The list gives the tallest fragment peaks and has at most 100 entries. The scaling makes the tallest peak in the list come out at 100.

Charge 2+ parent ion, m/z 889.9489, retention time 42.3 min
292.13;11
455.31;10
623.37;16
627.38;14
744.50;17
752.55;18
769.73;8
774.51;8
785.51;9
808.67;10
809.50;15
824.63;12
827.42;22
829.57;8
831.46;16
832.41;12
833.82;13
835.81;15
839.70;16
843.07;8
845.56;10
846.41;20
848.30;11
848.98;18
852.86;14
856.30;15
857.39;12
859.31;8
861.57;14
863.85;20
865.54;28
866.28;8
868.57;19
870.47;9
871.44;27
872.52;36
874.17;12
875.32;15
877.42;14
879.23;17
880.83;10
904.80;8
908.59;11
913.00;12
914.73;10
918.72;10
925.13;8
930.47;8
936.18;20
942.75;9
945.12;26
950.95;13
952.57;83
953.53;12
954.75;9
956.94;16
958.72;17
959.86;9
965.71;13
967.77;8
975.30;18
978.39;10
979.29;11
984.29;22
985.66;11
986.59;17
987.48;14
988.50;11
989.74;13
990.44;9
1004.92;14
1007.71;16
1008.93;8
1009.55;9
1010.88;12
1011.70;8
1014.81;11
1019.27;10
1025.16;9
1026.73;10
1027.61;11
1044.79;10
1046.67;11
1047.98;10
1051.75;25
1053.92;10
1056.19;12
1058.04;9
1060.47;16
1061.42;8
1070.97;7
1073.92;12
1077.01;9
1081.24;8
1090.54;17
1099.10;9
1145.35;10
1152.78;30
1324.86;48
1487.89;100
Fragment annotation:
ion	m/z
y5	623.37
y6 +E	752.55
y7 +L	865.54
y8 +S	952.57
y9 +V	1051.75
y10 +T	1152.78
y12 +GD	1324.86
y13 +Y	1487.89
y13++	744.50
y14++ +Q	808.67
b2 +YQ	292.13
b3 +Y	455.31
b5 +GD	627.38
b7 +TV	827.42
b9 +SL	1027.61
b7-H2O	809.50
b9-H2O	1009.55
y8 13C	953.53
Sequences that fit:
- YQYGDTVSLESLYLK - near certain
Modifications: none; Precursor mass error: +3.3 ppm; Share of listed intensity explained: 32%; Bond coverage: 9 of 14; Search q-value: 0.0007; Source protein: Large ribosomal subunit protein uL15 (rplO, Q4A8I9); Protein positions: 86-100; Taxon: Mesomycoplasma hyopneumoniae; Measured neutral mass: 1777.883 Da

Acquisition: Species in the dataset: Mesomycoplasma hyopneumoniae J and Mesomycoplasma hyopneumoniae 7448. Conditions of this sample: strain: 7448; treatment: control (no stress). For digestion, trypsin was used. Mass spectrometer: LTQ Orbitrap Elite. Fragmentation method: CID. Low-resolution MS/MS; allow 0.5 m/z on fragment masses.